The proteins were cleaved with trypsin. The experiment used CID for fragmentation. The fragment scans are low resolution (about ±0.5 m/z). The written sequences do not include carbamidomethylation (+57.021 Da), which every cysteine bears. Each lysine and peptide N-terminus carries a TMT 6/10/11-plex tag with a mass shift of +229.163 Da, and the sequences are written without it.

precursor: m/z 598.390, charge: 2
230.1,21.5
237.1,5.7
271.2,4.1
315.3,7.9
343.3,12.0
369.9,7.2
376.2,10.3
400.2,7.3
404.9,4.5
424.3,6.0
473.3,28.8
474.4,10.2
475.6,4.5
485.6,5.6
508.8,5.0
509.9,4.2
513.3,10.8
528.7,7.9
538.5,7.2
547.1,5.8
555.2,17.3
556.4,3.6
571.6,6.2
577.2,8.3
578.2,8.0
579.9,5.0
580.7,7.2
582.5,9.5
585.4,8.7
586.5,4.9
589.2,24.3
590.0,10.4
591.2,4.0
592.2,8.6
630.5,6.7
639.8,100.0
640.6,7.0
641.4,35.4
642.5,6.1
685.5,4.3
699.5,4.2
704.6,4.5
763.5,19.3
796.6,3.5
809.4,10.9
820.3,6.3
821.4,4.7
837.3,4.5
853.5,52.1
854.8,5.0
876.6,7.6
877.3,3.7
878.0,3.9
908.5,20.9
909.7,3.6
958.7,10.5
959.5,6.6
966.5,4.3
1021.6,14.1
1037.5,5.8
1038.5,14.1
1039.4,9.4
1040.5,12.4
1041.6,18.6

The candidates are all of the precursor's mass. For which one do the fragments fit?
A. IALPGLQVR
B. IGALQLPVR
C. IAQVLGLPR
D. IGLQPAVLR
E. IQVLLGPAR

D - IGLQPAVLR.

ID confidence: very strong, 99%
Annotated peaks:
y4++	230.1
y2-NH3+	271.2
a1+	315.3
b1+	343.3
b2+	400.2
b3+	513.3
precursor-H2O++	589.2
b4+	641.4
b4+ isotope	642.5
y7+	796.6
b6+	809.4
y8+	853.5
b7+	908.5
b7+ isotope	909.7
b8+	1021.6